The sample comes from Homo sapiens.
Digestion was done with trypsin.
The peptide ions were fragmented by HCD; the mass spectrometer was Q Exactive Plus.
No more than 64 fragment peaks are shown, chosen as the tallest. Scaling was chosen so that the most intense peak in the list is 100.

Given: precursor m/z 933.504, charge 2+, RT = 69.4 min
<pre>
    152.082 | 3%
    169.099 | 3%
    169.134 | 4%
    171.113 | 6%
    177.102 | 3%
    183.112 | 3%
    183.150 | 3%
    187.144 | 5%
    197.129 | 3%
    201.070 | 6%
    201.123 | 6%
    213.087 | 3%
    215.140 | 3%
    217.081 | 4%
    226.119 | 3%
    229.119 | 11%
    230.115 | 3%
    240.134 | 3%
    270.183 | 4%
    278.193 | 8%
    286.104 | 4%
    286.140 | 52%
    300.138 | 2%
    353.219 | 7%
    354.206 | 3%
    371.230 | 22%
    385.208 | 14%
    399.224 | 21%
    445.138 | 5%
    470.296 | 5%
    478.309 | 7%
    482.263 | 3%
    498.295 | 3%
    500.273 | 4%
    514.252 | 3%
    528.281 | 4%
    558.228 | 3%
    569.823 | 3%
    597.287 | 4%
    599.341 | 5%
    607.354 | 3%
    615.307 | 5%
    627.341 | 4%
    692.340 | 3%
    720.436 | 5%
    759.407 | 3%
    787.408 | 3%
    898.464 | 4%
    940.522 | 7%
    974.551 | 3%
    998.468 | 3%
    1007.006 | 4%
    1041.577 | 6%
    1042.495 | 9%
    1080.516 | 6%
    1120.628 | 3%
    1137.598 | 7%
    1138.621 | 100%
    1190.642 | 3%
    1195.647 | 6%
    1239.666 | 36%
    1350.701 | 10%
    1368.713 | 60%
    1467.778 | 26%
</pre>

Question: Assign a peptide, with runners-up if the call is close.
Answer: LDGLVETPTGYIESLPR(+6) [99%]

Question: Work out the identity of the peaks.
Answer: internal-GL 171.113; a2 201.123; internal-ES 217.081; b2 229.119; internal-GLV 270.183; y2 278.193; b3 286.140; a4 371.230; internal-DGLV 385.208; b4 399.224; a5 470.296; y4 478.309; b5 498.295; a6 599.341; y5 607.354; b6 627.341; y6 720.436; y8 940.522; y9 1041.577; y10 1138.621; y11 1239.666; y12-H2O 1350.701; y12 1368.713; y13 1467.778

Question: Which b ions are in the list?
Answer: b2, b3, b4, b5 and b6.

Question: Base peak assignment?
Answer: The peak at m/z 1138.621 is assigned to y10, which represents the last 10 residues (PTGYIESLPR), charge 1+.

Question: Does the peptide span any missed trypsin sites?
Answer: There are none.